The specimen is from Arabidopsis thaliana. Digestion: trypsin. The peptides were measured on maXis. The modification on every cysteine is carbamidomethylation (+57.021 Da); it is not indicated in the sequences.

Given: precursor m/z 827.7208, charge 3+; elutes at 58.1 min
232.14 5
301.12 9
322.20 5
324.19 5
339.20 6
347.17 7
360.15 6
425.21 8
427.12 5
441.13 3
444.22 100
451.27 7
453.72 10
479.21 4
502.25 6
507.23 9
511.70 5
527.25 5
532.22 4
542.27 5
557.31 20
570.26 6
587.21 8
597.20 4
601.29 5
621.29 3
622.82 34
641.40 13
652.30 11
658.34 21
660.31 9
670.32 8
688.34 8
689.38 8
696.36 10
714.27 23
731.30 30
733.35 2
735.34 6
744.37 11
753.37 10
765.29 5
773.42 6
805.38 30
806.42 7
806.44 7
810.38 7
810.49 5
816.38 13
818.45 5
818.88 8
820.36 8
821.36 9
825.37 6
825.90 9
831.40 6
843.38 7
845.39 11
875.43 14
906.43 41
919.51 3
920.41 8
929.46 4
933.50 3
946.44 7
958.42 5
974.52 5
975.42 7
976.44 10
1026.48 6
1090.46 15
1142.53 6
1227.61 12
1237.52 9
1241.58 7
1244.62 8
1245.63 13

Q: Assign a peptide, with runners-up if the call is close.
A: GNEMAEVLMDFPQLTM[Oxidation]TLPDGR, very strong, 99%

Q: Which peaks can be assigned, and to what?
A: y4 444.22, y8 906.43, y11^2 622.82, y7 805.38, b7 731.30, b7-NH3 714.27, y6 658.34, y5 557.31, b10 1090.46, y11 M+1 1245.63, y11-NH3 1227.61, y8^2 453.72, y12^2 696.36, b3 301.12, b11 1237.52, int LMDF 507.23, y11 1244.62, y3 347.17, y14-H2O^2 810.38, b9 975.42, int DFP 360.15, int PQL 339.20, y2 232.14

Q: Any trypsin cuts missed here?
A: No missed sites.

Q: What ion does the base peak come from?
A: m/z 444.22: y4, the last 4 residues (PDGR), charge 1+.

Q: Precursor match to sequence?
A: m/z calculated: 827.7201. Resulting error: +0.8 ppm.